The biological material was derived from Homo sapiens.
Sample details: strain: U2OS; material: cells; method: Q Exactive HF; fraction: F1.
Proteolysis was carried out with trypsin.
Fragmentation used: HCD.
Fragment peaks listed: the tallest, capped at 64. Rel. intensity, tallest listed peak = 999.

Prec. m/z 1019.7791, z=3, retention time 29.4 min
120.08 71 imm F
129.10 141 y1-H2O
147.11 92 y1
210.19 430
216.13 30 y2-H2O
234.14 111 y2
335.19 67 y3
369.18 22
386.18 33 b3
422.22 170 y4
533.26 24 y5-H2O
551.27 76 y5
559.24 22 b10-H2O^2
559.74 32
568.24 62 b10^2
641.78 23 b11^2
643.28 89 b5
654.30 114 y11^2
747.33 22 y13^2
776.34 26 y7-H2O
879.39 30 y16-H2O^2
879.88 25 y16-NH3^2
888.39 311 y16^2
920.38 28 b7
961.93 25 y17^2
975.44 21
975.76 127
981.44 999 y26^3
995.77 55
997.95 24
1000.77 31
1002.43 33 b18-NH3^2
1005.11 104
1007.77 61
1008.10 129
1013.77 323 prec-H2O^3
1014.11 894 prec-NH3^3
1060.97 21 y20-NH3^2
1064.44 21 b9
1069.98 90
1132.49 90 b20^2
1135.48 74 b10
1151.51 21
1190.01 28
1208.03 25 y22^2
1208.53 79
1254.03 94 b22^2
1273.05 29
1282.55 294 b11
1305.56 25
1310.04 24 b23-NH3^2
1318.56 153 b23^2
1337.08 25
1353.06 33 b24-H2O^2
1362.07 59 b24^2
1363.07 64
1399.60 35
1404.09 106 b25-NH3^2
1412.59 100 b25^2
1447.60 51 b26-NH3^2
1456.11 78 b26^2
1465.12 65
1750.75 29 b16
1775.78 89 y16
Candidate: DNRQENYGSAFPQGGENRNENEESTSK (firm)
Molecular formula: C122H185N41O52; Error: +2.0 ppm